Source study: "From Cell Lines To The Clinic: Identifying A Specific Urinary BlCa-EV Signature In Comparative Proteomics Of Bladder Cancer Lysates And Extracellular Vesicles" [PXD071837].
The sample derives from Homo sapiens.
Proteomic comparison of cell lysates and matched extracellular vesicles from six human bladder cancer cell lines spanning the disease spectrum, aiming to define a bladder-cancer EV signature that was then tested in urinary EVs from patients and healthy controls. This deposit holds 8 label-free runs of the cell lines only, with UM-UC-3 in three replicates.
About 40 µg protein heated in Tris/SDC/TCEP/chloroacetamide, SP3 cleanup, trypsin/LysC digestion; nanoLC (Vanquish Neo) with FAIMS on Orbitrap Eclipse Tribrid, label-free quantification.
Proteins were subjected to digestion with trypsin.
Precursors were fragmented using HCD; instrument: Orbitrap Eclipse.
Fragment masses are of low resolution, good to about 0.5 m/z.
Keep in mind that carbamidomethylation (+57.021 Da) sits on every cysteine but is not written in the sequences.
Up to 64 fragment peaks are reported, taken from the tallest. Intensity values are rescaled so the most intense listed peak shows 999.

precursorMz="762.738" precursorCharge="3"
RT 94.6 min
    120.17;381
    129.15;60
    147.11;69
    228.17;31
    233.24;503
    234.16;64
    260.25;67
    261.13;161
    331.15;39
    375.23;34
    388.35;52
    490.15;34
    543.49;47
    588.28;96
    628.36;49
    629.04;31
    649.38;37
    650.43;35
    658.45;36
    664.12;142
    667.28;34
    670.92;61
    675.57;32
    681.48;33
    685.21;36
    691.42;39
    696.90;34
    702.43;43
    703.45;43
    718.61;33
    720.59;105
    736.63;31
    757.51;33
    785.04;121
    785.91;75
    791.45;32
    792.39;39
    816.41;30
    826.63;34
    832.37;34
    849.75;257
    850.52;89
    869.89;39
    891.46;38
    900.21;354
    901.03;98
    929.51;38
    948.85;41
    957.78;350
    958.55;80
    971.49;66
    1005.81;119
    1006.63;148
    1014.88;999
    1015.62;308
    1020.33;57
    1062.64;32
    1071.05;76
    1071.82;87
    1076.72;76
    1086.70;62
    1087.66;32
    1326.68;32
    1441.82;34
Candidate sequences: no reliable match
Observed mass: 2285.192 Da